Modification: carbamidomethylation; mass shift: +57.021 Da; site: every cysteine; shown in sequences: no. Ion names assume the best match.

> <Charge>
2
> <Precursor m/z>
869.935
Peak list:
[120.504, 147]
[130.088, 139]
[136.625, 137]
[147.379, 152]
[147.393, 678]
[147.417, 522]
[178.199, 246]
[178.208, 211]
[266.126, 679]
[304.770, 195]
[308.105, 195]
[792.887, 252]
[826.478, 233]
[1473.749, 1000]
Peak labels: 266.13 is b2, 792.89 is y13-NH3 2+, 826.48 is y7, 1473.75 is y12
Interpretation: HQNFEQELQANKPR
How sure: tentative, 60%
Runners-up: anything else (tentative, 40%)

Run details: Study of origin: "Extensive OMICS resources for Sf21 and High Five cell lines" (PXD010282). Species in the dataset: Spodoptera frugiperda and Trichoplusia ni. The proteins were cleaved with trypsin. Where isotope peaks gave a fragment's charge, it was converted to its singly charged m/z.